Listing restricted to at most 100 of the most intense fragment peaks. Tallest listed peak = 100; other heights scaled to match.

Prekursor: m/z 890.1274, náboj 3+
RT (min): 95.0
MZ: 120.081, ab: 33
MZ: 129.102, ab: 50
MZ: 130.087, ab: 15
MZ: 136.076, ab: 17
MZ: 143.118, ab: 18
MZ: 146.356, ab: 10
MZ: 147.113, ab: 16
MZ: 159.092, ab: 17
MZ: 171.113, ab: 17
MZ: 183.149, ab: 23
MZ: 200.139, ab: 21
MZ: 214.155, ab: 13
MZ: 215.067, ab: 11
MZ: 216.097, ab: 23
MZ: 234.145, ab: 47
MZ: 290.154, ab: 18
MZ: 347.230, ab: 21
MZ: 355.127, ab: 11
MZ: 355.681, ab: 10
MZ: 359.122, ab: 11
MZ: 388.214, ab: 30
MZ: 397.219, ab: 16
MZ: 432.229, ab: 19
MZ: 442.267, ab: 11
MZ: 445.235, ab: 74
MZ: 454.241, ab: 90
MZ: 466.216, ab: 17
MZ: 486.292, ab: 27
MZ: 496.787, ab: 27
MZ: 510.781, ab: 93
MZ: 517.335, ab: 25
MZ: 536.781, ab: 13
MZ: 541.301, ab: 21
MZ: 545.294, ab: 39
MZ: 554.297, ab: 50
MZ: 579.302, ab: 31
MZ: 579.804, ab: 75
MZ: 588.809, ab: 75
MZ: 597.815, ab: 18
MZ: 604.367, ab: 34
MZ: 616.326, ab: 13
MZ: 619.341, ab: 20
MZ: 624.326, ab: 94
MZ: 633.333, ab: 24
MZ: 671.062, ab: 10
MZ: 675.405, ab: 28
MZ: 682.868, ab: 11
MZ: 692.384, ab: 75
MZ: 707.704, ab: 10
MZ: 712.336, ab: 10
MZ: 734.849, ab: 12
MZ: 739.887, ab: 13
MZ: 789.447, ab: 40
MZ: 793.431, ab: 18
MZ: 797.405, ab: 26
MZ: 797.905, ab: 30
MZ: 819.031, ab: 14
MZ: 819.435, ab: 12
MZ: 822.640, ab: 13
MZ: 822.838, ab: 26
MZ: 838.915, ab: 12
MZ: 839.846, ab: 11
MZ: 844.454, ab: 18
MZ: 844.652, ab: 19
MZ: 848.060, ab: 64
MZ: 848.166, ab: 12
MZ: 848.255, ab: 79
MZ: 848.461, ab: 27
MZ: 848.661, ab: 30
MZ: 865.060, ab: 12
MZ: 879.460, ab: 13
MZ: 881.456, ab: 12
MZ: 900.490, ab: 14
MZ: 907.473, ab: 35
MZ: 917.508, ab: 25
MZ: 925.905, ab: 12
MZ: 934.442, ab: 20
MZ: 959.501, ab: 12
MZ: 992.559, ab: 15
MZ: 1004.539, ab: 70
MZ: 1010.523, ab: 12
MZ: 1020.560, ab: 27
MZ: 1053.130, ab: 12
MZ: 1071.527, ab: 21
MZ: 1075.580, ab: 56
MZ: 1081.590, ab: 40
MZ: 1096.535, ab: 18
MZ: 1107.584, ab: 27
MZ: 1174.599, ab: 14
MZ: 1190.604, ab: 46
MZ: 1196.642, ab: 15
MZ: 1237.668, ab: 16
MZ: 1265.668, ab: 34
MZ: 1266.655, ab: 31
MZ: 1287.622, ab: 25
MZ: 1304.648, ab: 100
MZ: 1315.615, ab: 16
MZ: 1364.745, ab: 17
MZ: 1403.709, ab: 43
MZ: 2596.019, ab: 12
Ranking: {"RDH(cam)LLTNLSSAVNDASQNASGLLSK": "about even", "(cam)-RDHLLTNLSSAVNDASQNASGLLSK": "less likely", "RD(cam)HLLTNLSSAVNDASQNASGLLSK": "less likely"}
Localization is not certain.
Precursor neutral mass: 2667.360 Da
Marked peaks under the best match: [(129.102, "y1-H2O"), (130.087, "y1-NH3"), (143.118, "int. AV-CO"), (147.113, "y1"), (171.113, "int. AV"), (216.097, "int. TN"), (234.145, "y2"), (290.154, "b4 2+"), (347.230, "y3"), (388.214, "b6-H2O 2+"), (397.219, "b6 2+"), (442.267, "int. LLTN"), (445.235, "b7-H2O 2+"), (454.241, "b7 2+"), (466.216, "b3"), (510.781, "b8 2+"), (517.335, "y5"), (545.294, "b9-H2O 2+"), (554.297, "b9 2+"), (579.302, "b4"), (588.809, "b10-H2O 2+"), (597.815, "b10 2+"), (604.367, "y6"), (624.326, "b11-H2O 2+"), (633.333, "b11 2+"), (675.405, "y7"), (682.868, "b12 2+"), (692.384, "b5"), (739.887, "b13 2+"), (789.447, "y8"), (793.431, "b6"), (797.405, "b14 2+"), (797.905, "b14 2+ isotope"), (881.456, "y18 2+"), (907.473, "b7"), (917.508, "y9"), (992.559, "a8"), (1004.539, "y10"), (1020.560, "b8"), (1075.580, "y11"), (1107.584, "b9"), (1190.604, "y12"), (1237.668, "a11"), (1265.668, "b11"), (1287.622, "y13-NH3"), (1304.648, "y13"), (1403.709, "y14")]

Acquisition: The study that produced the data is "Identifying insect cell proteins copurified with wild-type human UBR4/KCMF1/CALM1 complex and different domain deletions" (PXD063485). Sample source (organism): Trichoplusia ni. Recorded for this sample: strain: High Five cells; material: purified recombinant human UBR4/KCMF1/CALM1 complex with copurified insect proteins; extract: HisTrap affinity and size-exclusion purification. Proteolysis was carried out with trypsin. The mass spectrometer used was Orbitrap Exploris 480, with HCD as the fragmentation method.